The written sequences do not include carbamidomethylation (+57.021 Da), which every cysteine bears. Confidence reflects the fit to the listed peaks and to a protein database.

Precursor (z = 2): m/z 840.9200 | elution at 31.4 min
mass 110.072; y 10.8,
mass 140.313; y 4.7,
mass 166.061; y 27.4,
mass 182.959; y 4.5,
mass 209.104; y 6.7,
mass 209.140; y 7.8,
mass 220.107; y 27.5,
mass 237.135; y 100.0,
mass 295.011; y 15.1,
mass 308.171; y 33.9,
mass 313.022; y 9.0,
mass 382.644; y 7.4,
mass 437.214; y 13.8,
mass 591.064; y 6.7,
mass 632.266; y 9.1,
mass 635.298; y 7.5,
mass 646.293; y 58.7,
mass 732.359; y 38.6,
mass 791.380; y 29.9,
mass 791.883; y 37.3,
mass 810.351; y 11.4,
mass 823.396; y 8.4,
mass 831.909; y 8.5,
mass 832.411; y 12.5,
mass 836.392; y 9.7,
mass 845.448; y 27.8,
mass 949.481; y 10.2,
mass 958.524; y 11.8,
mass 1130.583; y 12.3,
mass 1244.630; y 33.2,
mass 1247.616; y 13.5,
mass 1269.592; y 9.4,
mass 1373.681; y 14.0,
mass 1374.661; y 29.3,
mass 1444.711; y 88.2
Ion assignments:
732.359: y6
845.448: y7 +I
958.524: y8 +I
1130.583: y10 +GD
1244.630: y11 +N
1373.681: y12 +E
1444.711: y13 +A
791.380: y14++ +H
237.135: b2 +VH
308.171: b3 +A
437.214: b4 +E
836.392: b8
949.481: b9 +I
209.140: a2
831.909: precursor-H2O++
832.411: precursor-NH3++
209.104: HA internal
110.072: immonium H
791.883: y14++ 13C
Ranking:
- VHAENGDIIAQEQTR, probability 99%
Mods: none; Cleavages seen: 8 of 14; Protein's organism: Homo sapiens; Residues whose order the peaks leave open: G6-D7, A10-R15

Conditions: Source organism: Homo sapiens. MS2 fragmentation method: HCD.